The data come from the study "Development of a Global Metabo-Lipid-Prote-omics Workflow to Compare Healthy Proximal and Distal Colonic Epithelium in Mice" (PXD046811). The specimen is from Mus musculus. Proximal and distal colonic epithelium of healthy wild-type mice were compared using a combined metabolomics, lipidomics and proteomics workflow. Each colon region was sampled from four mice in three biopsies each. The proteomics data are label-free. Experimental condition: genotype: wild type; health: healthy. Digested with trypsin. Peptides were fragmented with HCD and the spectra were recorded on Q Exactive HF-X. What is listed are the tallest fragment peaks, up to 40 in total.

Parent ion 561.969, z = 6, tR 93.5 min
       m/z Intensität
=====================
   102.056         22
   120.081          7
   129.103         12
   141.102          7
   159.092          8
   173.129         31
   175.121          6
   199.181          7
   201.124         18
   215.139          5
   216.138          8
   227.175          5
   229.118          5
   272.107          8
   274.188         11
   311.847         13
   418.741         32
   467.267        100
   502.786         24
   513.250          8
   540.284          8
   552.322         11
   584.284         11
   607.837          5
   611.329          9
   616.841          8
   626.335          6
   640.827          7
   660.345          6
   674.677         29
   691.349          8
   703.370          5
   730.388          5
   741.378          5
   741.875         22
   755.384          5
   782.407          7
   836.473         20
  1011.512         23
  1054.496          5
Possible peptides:
  C(pyrocam)KAAVLWELHKPFTIEDIEVAPPKAHEVR: 70%
Precursor neutral mass: 3365.770 Da
Labelled peaks: 102.056 (imm. E), 120.081 (imm. F), 159.092 (imm. W), 175.121 (y1), 201.124 (int DI-CO), 215.139 (int TI), 229.118 (int DI), 272.107 (b2), 274.188 (y2), 311.847 (y8^3), 418.741 (y7^2), 467.267 (y8^2), 502.786 (y9^2), 513.250 (b5), 540.284 (y4), 552.322 (y10^2), 607.837 (y11-H2O^2), 611.329 (y5), 616.841 (y11^2), 626.335 (b6), 660.345 (b11^2), 674.677 (b17^3), 755.384 (b19^3), 782.407 (b13^2), 836.473 (y7), 1011.512 (b17^2)